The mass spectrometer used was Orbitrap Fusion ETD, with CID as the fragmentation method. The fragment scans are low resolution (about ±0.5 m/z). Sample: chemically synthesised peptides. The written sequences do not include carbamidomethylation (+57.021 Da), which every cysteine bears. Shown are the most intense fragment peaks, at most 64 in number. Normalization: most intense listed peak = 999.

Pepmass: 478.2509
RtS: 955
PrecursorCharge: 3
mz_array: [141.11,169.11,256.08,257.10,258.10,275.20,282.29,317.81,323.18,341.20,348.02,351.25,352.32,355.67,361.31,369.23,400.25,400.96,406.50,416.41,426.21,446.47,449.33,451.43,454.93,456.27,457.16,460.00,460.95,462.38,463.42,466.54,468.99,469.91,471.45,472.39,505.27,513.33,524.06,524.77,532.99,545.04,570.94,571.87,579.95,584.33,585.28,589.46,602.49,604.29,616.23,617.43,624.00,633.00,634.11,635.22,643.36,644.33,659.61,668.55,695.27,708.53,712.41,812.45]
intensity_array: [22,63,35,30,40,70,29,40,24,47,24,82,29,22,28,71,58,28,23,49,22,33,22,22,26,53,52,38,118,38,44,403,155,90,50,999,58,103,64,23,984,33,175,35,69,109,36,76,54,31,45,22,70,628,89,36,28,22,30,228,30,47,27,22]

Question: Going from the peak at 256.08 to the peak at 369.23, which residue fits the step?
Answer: gap=113.15; residue=leucine or isoleucine (L/I); residue mass=113.08

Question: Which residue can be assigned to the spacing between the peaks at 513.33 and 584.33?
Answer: The two peaks differ by 71.00; this matches alanine (A), residue mass 71.04.

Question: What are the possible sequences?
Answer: PASLPPASQASNHR, high, 99%

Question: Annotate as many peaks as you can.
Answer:
a2	141.11
b2	169.11
b3	256.08
b4-H2O	351.25
b4	369.23
y7(2+)	400.25
y3	426.21
b10(2+)	460.95
precursor-H2O(3+)	472.39
y4	513.33
y10(2+)	532.99
y5	584.33
y5 M+1	585.28
y11(2+)	589.46
y12(2+)	633.00
y13(2+)	668.55
y6	712.41

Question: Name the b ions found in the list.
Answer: b2, b3, b4 and b10.

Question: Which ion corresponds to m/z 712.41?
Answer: At m/z 712.41: y6, corresponding to the last 6 residues (QASNHR), charge 1+.

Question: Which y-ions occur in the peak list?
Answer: y3, y4, y5, y6, y7, y10, y11, y12 and y13.